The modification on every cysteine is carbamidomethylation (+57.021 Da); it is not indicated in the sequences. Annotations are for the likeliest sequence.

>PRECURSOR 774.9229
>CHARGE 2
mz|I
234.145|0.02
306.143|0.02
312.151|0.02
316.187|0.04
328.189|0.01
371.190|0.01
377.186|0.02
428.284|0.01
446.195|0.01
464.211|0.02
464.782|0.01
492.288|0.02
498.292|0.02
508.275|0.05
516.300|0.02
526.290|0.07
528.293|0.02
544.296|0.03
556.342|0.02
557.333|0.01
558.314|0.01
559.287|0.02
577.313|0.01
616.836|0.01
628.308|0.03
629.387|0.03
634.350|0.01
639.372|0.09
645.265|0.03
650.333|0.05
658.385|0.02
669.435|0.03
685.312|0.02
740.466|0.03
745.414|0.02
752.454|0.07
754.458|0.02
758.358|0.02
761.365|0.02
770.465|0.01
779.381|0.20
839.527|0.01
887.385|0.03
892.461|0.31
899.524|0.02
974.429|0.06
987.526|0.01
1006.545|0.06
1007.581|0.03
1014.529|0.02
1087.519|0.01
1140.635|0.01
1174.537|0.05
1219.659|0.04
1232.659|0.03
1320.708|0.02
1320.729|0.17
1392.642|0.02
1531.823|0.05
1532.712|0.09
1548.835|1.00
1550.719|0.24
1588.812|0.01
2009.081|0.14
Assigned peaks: 234.145 y2 | 650.333 y6 | 779.381 y7 | 892.461 y8 | 1219.659 y10 | 1320.729 y11 | 544.296 b4 | 770.465 b6 | 899.524 b7 | 1014.529 b8 | 761.365 y7-H2O | 987.526 y9-H2O | 312.151 b3-H2O | 526.290 b4-H2O | 639.372 b5-H2O | 752.454 b6-H2O | 516.300 a4 | 1548.835 precursor
Peptide candidates: {"EVTK[hydroxyisobutyryl]LIEDSTLSK": "good, 90%"}
Matched intensity: 59%
Backbone bonds with an ion: 8 of 12
Organism: Mus musculus
Residues whose order the peaks leave open: E1-V2, S9-L11, S12-K13

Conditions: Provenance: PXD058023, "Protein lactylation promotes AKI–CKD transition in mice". The analysed material came from Mus musculus. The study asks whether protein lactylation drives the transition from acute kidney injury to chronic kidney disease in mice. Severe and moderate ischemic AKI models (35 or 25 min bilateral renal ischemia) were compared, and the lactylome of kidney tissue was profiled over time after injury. Sample details: material: kidney. Proteolysis was carried out with trypsin. Measurements were performed with timsTOF Pro as the instrument. Multiply charged fragments may be listed at their singly charged m/z, since the data were charge-deconvoluted.